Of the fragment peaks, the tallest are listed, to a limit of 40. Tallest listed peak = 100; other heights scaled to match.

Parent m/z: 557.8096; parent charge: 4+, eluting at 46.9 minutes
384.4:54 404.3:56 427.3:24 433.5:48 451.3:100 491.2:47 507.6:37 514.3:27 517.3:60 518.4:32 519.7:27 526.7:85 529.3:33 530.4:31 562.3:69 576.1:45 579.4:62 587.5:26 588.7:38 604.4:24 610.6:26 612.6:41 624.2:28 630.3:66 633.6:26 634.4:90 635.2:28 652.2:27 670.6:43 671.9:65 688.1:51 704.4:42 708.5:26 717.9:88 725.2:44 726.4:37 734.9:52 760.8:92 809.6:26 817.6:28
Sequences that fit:
  [+304.2054]-QEYQQAVQQLEQK[+304.2054] (0.99)
Modified residues: an iTRAQ 8-plex tag on the N-terminus and an iTRAQ 8-plex tag on K13 | Formula: C83[13C]14H158N26[15N]2O31 | Calculated monoisotopic mass: 2227.2058 Da | Intensity explained: 22% | Backbone bonds with an ion: 7 of 12 | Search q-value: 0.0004 | From protein: Nucleobindin-2 (Nucb2, Q9JI85) | Observed mass: 2227.209 Da | Order taken from the database: Q1-E2, Y3-Q5, V7-Q9
Annotation: y1+ at 451.3, b6++ at 526.7, b2+ at 562.3, y2+ at 579.4, y8++ at 624.2, b9++ at 704.4, y3+ at 708.5

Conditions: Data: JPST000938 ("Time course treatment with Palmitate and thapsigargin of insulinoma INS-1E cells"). Organism: Rattus rattus. Recorded for this sample: material: INS-1E insulinoma cells; strain: INS-1E. Enzymatic digestion was performed using trypsin. MS instrument: LTQ Orbitrap Velos | fragmentation: CID. The fragment scans are low resolution (about ±0.5 m/z).